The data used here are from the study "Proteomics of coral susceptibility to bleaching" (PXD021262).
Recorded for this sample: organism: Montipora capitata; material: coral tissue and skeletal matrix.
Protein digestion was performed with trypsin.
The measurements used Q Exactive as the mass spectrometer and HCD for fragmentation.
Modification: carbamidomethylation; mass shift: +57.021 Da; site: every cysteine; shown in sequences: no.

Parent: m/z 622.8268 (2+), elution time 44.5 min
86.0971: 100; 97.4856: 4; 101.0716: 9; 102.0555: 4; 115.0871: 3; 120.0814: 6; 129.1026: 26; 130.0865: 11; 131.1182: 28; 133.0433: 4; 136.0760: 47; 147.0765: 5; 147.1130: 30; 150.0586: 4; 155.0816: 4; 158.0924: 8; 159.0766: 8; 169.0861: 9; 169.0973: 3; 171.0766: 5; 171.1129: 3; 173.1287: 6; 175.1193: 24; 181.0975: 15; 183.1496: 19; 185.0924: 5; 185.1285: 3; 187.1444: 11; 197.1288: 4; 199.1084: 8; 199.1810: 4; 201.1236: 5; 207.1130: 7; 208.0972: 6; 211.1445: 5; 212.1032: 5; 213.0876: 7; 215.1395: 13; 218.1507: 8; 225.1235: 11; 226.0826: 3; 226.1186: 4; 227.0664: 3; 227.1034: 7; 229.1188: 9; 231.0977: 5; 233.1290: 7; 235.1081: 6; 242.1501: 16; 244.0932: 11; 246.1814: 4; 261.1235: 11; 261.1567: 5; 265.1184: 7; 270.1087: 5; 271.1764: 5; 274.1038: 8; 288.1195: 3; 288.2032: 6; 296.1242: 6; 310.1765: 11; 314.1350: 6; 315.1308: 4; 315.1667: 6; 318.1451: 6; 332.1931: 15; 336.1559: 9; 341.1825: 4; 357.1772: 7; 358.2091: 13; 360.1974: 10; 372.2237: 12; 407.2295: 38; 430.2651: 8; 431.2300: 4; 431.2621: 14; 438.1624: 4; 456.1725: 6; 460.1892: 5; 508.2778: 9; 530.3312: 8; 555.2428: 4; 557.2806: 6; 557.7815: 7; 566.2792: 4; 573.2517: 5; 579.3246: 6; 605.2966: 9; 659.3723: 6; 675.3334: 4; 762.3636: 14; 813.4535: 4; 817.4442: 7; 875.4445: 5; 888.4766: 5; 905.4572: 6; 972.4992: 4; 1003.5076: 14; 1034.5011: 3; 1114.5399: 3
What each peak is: [(147.1130, "y1 +K"), (218.1507, "y2 +A"), (332.1931, "y3 +N"), (431.2621, "y4 +V"), (530.3312, "y5 +V"), (659.3723, "y6 +E"), (817.4442, "y8 +GT"), (888.4766, "y9 +A"), (1003.5076, "y10 +N(+0.98)"), (242.1501, "b2 +IQ"), (357.1772, "b3 +N(+0.98)"), (129.1026, "y1-H2O"), (130.0865, "y1-NH3"), (201.1236, "y2-NH3"), (315.1667, "y3-NH3"), (1114.5399, "y11-NH3"), (557.2806, "y11-H2O^2+"), (225.1235, "b2-NH3"), (244.0932, "N(+0.98)AG internal"), (270.1087, "GTE-H2O internal"), (288.1195, "GTE internal"), (315.1308, "QN(+0.98)A internal"), (86.0971, "imm L/I"), (101.0716, "imm Q"), (102.0555, "imm E"), (557.7815, "y11-H2O^2+ isotope")]
Candidate: IQN(+0.98)AGTEVVNAK, probability 95%
Molecular formula: C52H89N15O20 | Calculated monoisotopic mass: 1243.6408 Da | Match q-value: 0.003 | Precursor neutral mass: 1243.639 Da